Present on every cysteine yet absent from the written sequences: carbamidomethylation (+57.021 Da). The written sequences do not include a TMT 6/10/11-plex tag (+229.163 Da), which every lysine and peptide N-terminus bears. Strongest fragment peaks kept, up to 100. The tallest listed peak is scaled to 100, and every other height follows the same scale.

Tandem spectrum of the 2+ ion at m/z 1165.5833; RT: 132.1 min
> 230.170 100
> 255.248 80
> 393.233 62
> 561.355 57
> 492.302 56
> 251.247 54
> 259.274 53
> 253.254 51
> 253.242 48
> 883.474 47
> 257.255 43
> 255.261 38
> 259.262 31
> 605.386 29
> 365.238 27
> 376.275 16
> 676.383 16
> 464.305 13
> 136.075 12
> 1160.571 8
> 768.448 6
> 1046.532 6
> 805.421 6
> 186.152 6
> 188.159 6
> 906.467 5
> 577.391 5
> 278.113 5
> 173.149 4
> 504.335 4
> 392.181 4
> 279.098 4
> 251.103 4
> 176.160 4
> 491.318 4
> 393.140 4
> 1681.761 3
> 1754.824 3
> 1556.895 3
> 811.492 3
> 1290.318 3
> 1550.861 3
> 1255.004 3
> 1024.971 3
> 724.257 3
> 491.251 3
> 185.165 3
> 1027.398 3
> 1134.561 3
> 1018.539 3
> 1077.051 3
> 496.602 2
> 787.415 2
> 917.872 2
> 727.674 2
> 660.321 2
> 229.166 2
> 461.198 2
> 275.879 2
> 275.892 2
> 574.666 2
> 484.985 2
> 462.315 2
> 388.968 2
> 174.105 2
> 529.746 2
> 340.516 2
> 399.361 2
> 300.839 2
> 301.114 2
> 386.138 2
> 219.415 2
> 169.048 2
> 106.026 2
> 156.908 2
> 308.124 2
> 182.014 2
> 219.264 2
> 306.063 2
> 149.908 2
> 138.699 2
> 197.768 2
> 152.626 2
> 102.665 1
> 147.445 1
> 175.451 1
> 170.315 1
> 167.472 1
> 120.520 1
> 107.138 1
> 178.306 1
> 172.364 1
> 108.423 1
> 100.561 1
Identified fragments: 376.275 y1, 504.335 y2, 561.355 y3, 676.383 y4, 805.421 y5, 906.467 y6, 393.233 b1, 492.302 b2, 605.386 b3, 768.448 b4, 883.474 b5, 1046.532 b6, 1160.571 b7, 787.415 y5-H2O, 365.238 a1, 464.305 a2, 577.391 a3, 1018.539 a6, 301.114 int(N(deam)GQ), 392.181 int(LYD), 393.140 int(DYN), 491.251 int(VLYD), 136.075 imm(Y), 230.170 cleaved tag
Top hit: YVLYDYNYTTEN(deam)GQK (secure)
Mods: deamidation on N12; Calculated monoisotopic mass: 2329.1520 Da; Mass error: +0.0 ppm; Explained intensity: 48%; Bond coverage: 13 of 14; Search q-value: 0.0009; Protein's organism: Mytilus galloprovincialis; Observed mass: 2329.152 Da; Residues whose order the peaks leave open: Y8-T9

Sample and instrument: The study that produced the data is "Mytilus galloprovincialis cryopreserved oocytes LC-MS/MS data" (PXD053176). The material is from Mytilus galloprovincialis. The sample: material: oocytes; multiplexed conditions: seawater control, DMSO 1.5 M, ethylene glycol 1.5 M, each cryoprotectant with flash freezing or monitored slow freezing; fraction: 3. Proteins were proteolysed with trypsin. Instrument of acquisition: LTQ Orbitrap Elite.